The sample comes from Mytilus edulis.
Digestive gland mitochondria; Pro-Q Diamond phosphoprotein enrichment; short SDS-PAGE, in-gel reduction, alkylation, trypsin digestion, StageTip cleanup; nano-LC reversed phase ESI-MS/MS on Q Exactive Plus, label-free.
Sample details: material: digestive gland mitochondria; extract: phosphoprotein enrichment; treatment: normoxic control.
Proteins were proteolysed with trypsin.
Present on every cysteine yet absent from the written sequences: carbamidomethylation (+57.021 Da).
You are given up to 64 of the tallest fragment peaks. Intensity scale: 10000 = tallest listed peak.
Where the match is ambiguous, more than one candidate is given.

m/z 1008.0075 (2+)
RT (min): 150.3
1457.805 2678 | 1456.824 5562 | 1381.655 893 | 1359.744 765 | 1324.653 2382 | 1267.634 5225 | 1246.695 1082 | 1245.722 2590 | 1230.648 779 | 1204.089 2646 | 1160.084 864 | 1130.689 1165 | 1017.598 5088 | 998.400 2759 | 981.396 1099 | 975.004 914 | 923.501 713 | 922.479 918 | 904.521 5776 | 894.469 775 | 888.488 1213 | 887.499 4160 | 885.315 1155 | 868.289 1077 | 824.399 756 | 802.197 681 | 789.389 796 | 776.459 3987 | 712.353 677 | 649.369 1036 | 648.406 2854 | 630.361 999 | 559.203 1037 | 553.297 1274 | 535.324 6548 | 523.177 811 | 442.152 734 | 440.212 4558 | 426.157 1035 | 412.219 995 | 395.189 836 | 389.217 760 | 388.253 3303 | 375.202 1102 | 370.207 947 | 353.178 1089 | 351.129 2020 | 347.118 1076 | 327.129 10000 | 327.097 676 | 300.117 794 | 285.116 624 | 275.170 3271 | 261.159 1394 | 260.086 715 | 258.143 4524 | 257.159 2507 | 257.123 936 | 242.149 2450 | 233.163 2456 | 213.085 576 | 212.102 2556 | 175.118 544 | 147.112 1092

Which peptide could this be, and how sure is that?
[-17.0265]-QTSSGDPNDLIQQLFIQK (firm, 99%)

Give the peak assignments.
m/z 147.11: y1
m/z 212.10: int. PN
m/z 213.09: b2
m/z 233.16: int. LF-CO
m/z 242.15: int. IQ
m/z 257.12: int. QQ
m/z 257.16: y2-H2O
m/z 258.14: y2-NH3
m/z 260.09: int. SGD
m/z 261.16: int. LF
m/z 275.17: y2
m/z 300.12: b3
m/z 327.13: int. DPN
m/z 347.12: int. SSGD
m/z 370.21: int. IQQ
m/z 388.25: y3
m/z 389.22: int. QLF
m/z 426.16: b5-H2O
m/z 440.21: int. PNDL
m/z 442.15: int. DPND
m/z 535.32: y4
m/z 553.30: int. PNDLI
m/z 559.20: b6
m/z 648.41: y5
m/z 776.46: y6
m/z 868.29: b9-NH3
m/z 885.32: b9
m/z 887.50: y7-NH3
m/z 904.52: y7
m/z 998.40: b10
m/z 1017.60: y8
m/z 1130.69: y9
m/z 1245.72: y10
m/z 1359.74: y11
m/z 1456.82: y12

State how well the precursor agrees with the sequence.
The calculated value is m/z 1008.0076, and the resulting error is -0.1 ppm.

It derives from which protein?
G-protein coupled receptors family 1 profile domain-containing protein (MEDL_45719, A0A8S3TW68), residues 345 to 362; number of other genes with the same peptide: 1.